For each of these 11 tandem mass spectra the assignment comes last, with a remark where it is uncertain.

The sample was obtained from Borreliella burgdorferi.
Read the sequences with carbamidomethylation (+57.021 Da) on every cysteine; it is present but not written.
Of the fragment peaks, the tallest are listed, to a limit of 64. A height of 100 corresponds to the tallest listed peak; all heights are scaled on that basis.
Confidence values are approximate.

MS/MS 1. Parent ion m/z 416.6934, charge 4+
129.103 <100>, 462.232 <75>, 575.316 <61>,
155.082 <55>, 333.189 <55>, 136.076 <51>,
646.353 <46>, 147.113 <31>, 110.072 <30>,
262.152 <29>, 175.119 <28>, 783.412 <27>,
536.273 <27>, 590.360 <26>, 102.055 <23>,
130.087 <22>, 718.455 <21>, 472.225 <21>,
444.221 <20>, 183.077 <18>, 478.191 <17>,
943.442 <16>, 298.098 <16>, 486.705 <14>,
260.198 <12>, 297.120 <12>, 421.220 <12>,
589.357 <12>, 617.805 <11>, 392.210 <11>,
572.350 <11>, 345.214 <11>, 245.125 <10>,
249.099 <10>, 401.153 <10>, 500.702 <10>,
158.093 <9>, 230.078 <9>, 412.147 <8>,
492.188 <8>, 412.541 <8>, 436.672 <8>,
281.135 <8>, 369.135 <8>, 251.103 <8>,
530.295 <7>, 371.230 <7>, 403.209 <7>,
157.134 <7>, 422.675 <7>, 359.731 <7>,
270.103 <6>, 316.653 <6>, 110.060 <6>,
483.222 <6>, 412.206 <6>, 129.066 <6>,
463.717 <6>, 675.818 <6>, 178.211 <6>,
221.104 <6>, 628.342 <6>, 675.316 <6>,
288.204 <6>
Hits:
1. EANDYKCHALEASR (very strong)
Elemental formula: C68H106N22O25S | Calculated monoisotopic mass: 1662.7420 Da | Backbone bonds with an ion: 11 of 13 | Order taken from the database: E1-N3
Marked peaks:
102.055  a1
110.072  imm(H)
136.076  imm(Y)
158.093  y1-NH3
175.119  y1
183.077  b2-H2O
230.078  internal ND
245.125  y2-NH3
262.152  y2
270.103  internal CH-CO
297.120  b3-H2O
298.098  internal CH
333.189  y3
369.135  internal CHA
392.210  y7 2+
412.147  b4-H2O
412.206  y10 3+
412.541  y10 3+ isotope
444.221  y4-H2O
462.232  y4
472.225  y8 2+
500.702  b8-H2O 2+
536.273  y9 2+
575.316  y5
617.805  y10 2+
628.342  y6-H2O
646.353  y6
675.316  y11 2+
675.818  y11 2+ isotope
783.412  y7
943.442  y8

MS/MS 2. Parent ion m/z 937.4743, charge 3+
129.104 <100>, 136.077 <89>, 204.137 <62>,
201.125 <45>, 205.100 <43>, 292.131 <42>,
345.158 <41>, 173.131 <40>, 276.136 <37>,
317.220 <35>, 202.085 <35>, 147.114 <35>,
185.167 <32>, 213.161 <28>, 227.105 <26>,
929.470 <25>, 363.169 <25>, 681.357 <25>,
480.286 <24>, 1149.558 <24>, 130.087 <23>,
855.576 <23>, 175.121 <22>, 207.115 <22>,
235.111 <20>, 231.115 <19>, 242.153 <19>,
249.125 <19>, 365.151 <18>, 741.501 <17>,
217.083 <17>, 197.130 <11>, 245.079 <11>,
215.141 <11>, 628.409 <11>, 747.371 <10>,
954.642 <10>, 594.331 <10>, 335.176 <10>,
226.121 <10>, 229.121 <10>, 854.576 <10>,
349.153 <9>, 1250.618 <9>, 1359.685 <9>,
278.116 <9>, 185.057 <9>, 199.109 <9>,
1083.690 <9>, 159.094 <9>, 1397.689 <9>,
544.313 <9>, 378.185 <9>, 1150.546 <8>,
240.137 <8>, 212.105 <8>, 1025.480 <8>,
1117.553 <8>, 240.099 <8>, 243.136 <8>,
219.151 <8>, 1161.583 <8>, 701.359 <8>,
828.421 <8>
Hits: no reliable match

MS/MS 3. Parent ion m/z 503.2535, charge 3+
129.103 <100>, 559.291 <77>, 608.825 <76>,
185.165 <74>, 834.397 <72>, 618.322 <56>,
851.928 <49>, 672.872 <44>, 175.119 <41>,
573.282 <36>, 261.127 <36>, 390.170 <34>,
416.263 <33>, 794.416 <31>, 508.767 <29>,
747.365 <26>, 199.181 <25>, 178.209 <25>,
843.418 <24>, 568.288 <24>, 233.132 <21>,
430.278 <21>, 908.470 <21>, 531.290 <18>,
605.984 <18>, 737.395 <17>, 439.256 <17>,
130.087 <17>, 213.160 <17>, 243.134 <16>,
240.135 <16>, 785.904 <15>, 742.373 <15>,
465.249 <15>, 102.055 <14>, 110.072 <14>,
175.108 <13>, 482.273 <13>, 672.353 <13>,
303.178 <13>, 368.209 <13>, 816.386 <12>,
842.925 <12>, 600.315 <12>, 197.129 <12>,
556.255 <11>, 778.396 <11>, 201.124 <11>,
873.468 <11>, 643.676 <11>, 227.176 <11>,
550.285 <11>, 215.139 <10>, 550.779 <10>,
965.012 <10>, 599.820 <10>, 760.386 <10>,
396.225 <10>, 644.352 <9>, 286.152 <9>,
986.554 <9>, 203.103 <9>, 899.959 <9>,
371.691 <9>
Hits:
1. KGLNCVSESDIQR isolated at M+2 (very strong)
Elemental formula: C60H104N20O23S | Calculated monoisotopic mass: 1504.7304 Da | Backbone bonds with an ion: 8 of 12 | Order taken from the database: K1-C5
Marked peaks:
102.055  imm(E)
175.119  y1
286.152  y2-NH3
303.178  y2
396.225  b4-NH3
416.263  y3
531.290  y4
556.255  b5-NH3
573.282  b5
600.315  y5-H2O
618.322  y5
644.352  a6
672.353  b6
747.365  y6
816.386  y7-H2O
834.397  y7

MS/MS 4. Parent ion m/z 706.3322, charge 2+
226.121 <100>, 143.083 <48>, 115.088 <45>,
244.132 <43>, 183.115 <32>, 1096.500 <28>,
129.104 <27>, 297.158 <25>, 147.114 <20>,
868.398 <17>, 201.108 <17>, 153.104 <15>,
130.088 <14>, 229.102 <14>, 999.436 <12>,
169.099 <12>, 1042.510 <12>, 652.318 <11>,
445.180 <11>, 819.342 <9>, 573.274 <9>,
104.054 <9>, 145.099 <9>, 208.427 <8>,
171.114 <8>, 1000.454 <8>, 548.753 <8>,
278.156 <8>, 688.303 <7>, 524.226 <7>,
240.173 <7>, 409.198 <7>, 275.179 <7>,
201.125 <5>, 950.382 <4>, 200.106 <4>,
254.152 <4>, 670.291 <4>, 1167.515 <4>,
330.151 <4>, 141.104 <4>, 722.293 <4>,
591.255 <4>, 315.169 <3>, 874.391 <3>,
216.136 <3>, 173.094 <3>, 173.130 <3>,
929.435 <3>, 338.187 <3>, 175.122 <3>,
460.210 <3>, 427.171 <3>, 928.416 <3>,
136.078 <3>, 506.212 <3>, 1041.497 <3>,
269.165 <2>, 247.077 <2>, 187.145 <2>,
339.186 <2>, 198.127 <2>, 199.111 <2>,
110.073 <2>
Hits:
1. [Acetyl]-VTAPMTDKDMMK isolated at M+2 (very strong)
Elemental formula: C58H100N14O20S3 | Calculated monoisotopic mass: 1408.6400 Da | Backbone bonds with an ion: 9 of 11 | Order taken from the database: V1-T2, T6-D7
Marked peaks:
104.054  imm(M)
129.104  y1-H2O
130.088  y1-NH3
147.114  y1
278.156  y2
330.151  internal PMT
409.198  y3
445.180  internal PMTD
460.210  internal TDKD
506.212  y4-H2O
524.226  y4
548.753  y9 2+
573.274  internal PMTDK
652.318  y5
688.303  internal PMTDKD
868.398  y7
999.436  y8
1000.454  y8 isotope
1096.500  y9
1167.515  y10

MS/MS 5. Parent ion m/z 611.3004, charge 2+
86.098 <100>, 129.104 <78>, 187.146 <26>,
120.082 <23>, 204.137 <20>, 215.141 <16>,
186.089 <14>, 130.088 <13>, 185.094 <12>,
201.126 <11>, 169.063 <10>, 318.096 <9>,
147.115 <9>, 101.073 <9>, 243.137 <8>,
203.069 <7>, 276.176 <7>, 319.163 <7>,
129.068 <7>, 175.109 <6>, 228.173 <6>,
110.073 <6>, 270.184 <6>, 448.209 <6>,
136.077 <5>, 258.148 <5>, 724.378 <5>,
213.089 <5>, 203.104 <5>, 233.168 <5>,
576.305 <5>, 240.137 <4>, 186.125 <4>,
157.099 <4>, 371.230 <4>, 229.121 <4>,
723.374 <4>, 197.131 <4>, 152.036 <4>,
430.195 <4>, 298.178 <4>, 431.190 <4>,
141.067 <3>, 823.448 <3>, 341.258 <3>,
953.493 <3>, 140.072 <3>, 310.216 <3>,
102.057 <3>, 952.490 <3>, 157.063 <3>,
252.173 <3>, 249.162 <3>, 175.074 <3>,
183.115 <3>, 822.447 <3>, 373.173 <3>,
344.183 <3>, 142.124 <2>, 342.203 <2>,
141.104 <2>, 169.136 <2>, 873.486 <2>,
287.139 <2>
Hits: unassigned

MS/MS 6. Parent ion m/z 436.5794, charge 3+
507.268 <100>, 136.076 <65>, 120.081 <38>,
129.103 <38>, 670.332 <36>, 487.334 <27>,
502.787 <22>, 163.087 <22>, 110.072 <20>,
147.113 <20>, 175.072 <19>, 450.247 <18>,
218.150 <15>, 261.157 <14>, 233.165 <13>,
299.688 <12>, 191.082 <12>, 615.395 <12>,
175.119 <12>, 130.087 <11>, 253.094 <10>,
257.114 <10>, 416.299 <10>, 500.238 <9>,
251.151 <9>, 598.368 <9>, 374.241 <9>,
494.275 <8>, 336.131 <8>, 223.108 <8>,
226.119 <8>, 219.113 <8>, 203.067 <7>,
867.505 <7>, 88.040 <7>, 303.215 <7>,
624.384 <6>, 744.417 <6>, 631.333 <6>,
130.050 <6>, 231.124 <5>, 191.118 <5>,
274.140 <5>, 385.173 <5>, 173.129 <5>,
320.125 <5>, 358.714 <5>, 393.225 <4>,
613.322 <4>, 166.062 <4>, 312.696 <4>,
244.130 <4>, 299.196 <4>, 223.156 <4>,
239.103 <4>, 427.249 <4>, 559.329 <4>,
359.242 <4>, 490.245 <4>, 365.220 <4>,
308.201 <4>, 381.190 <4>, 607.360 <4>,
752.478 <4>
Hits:
1. [Acetyl]-FIHDKHILNK isolated at M+1 (strong)
Elemental formula: C61H95N17O15 | Calculated monoisotopic mass: 1305.7194 Da | Backbone bonds with an ion: 8 of 9 | Order taken from the database: H6-I7
Marked peaks:
88.040  imm(D)
110.072  imm(H)
120.081  imm(F)
129.103  y1-H2O
130.087  y1-NH3
147.113  y1
244.130  y2-NH3
261.157  y2
312.696  y5 2+
374.241  y3
381.190  internal HDK
494.275  y8-NH3 2+
502.787  y8 2+
559.329  y9 2+
607.360  y5-NH3
624.384  y5
752.478  y6
867.505  y7

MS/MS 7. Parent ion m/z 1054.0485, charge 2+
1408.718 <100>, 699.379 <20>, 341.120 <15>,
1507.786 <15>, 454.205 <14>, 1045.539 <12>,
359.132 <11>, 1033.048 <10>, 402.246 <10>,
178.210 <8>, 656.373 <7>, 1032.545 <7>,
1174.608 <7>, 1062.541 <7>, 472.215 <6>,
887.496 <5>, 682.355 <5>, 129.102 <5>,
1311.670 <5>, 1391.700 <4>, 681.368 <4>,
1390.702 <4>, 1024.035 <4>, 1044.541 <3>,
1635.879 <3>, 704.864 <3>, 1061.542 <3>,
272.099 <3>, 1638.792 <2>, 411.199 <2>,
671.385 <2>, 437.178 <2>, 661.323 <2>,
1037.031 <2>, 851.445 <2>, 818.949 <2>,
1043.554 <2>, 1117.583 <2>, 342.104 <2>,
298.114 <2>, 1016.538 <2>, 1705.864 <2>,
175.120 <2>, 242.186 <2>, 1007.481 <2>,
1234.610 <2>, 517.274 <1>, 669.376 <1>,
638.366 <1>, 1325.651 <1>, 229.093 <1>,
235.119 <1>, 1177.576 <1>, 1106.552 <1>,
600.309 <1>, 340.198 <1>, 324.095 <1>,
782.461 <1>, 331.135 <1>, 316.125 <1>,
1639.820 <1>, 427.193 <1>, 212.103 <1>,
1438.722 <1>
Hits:
1. [Acetyl]-NN[Deamidated]SLKVPHGTEGTVIDVQR (weak)
2. [Acetyl]-N[Deamidated]NSLKVPHGTEGTVIDVQR (weak)
Localization is not certain.
Marked peaks for the first candidate:
175.120  y1
235.119  internal PH
242.186  internal LK
402.246  y3
517.274  y4
704.864  y13 2+
887.496  y8
1016.538  y9
1045.539  p-NH3 2+
1117.583  y10
1174.608  y11
1311.670  y12
1390.702  y13-H2O
1391.700  y13-NH3
1408.718  y13
1507.786  y14
1635.879  y15

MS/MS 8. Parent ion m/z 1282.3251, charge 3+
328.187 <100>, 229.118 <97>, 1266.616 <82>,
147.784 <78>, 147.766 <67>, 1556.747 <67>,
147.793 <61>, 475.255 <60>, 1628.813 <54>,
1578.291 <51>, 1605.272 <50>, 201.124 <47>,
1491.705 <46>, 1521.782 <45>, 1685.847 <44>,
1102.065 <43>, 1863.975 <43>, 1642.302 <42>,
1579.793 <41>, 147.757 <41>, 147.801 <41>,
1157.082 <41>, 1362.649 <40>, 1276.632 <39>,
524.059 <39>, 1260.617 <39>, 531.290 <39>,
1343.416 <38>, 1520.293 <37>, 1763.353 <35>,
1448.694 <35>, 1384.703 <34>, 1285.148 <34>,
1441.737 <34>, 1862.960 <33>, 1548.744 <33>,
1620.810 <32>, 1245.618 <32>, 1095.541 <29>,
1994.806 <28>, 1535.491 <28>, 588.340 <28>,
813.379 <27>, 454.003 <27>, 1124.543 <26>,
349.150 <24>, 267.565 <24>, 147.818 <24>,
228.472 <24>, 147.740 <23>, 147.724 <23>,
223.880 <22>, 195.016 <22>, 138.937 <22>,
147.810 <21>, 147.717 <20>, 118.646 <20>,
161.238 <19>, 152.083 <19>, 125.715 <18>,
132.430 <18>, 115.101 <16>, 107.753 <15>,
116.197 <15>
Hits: unidentified

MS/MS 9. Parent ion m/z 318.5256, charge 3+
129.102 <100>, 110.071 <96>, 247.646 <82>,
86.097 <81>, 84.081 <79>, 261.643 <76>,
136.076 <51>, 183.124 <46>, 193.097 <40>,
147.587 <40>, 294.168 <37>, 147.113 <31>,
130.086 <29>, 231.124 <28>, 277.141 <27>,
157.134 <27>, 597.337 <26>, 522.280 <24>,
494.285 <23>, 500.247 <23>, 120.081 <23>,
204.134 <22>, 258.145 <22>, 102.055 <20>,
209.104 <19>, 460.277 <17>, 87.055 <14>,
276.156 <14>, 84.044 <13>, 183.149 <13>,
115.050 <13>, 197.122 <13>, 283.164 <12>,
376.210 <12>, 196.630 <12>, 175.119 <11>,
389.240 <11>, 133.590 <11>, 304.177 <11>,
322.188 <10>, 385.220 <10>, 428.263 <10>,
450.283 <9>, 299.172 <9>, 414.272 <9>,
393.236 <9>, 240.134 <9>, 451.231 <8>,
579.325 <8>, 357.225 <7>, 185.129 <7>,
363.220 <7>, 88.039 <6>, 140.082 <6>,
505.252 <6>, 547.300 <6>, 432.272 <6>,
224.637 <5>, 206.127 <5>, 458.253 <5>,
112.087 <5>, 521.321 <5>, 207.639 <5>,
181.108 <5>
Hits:
1. [Acetyl]-ALKHAIEK isolated at M+2 (strong)
Elemental formula: C43H74N12O12 | Calculated monoisotopic mass: 950.5549 Da | Backbone bonds with an ion: 6 of 7 | Order taken from the database: A1-L2
Marked peaks:
84.044  imm(E-H2O)
84.081  imm(K-NH3)
86.097  imm(L/I)
102.055  imm(E)
110.071  imm(H)
129.102  y1-H2O
130.086  y1-NH3
147.113  y1
258.145  y2-H2O
276.156  y2
299.172  y5 2+
322.188  internal HAI
363.220  y6 2+
389.240  y3
450.283  internal LKHA
451.231  internal HAIE
460.277  y4
579.325  y5-H2O
597.337  y5

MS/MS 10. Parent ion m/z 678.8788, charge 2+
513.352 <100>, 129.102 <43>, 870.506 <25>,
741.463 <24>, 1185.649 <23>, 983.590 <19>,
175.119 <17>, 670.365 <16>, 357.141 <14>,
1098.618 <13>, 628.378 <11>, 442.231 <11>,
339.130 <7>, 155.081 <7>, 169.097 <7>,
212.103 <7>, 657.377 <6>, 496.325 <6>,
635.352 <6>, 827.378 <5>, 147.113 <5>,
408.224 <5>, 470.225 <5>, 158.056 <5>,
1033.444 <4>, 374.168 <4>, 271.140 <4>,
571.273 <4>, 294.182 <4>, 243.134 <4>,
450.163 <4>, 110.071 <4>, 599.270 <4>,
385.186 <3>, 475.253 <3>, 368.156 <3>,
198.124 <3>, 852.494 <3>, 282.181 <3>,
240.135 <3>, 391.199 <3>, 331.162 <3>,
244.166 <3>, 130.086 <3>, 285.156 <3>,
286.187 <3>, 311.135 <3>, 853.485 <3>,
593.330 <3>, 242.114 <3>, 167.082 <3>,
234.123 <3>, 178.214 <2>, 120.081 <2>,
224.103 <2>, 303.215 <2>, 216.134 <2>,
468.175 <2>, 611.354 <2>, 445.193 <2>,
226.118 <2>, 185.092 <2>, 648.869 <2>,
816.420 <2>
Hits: no reliable match

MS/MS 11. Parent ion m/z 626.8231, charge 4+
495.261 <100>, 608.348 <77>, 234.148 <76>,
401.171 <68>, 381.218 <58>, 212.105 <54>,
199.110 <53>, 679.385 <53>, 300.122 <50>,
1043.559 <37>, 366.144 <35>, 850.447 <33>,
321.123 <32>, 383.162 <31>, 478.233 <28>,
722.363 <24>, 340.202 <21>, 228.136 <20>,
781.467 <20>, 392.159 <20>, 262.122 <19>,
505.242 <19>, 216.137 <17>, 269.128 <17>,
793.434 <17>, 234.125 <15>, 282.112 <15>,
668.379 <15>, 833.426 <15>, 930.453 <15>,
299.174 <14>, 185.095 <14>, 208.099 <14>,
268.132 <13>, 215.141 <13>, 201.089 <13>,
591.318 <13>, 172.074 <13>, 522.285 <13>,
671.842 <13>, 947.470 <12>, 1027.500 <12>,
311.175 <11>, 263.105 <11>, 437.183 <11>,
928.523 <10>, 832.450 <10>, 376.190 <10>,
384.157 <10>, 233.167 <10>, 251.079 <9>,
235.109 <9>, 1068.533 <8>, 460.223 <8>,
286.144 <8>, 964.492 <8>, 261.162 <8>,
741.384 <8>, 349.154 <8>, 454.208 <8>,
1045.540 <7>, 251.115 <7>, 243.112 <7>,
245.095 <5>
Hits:
1. TPSDPNKKAEIFN[Deamidated]PNGNALNFSK (moderate)
2. TPSDPNKKAEIFNPNGNALNFSK isolated at M+1 (very weak)
Marked peaks for the first candidate:
172.074  internal NG
185.095  internal PS
199.110  b2
201.089  internal AE
212.105  internal PN
216.137  y2-H2O
228.136  internal LN
233.167  internal IF-CO
234.125  internal NF-CO
234.148  y2
235.109  internal FS
243.112  internal GNA
261.162  internal IF
262.122  internal NF
263.105  internal FN[Deamidated]
268.132  b3-H2O
269.128  internal PNG
282.112  internal PSD-H2O
286.144  b3
299.174  internal NAL
300.122  internal PSD
340.202  internal PNK
349.154  internal NFS
376.190  internal IFN[Deamidated]
381.218  y3
383.162  b4-H2O
384.157  internal N[Deamidated]PNG
401.171  b4
454.208  internal PNGNA
478.233  y4-NH3
495.261  y4
505.242  internal EIFN[Deamidated]
591.318  b11 2+
608.348  y5
668.379  internal PNKKAE
679.385  y6
722.363  b13 2+
793.434  y7
832.450  y8-H2O
833.426  y8-NH3
850.447  y8
947.470  y9-NH3
964.492  y9
1068.533  b10